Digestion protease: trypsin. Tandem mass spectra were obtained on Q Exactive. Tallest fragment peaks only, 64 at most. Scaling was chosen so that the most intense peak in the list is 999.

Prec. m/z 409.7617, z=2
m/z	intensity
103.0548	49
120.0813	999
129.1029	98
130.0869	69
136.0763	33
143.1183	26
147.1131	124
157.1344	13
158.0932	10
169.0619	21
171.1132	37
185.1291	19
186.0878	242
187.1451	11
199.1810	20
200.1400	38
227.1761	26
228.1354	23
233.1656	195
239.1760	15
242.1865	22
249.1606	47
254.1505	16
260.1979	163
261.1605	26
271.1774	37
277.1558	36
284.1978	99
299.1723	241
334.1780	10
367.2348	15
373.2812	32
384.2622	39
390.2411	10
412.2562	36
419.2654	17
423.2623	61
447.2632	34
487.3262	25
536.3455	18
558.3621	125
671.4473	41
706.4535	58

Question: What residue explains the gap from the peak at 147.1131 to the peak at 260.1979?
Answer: The step is 113.0848; leucine or isoleucine (L/I) has residue mass 113.0841 and matches it.

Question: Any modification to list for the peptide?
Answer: No, none to report.

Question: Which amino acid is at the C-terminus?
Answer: Residue: lysine (K).

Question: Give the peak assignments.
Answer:
* 147.1131 = y1 +K
* 260.1979 = y2 +L
* 373.2812 = y3 +I
* 487.3262 = y4 +N
* 558.3621 = y5 +A
* 671.4473 = y6 +L
* 261.1605 = b2 +FL
* 129.1029 = y1-H2O
* 130.0869 = y1-NH3
* 242.1865 = y2-H2O
* 233.1656 = a2
* 157.1344 = int(LA-CO)
* 158.0932 = int(AN-CO)
* 185.1291 = int(LA)
* 186.0878 = int(AN)
* 199.1810 = int(IL-CO)
* 200.1400 = int(NI-CO)
* 227.1761 = int(IL)
* 228.1354 = int(NI)
* 299.1723 = int(LAN)
* 412.2562 = int(LANI)
* 120.0813 = imm. F

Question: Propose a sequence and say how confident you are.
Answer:
1. FLANILK, 99%

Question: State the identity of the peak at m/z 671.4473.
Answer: Identity of m/z 671.4473: y6 - the last 6 residues (LANILK), charge 1+.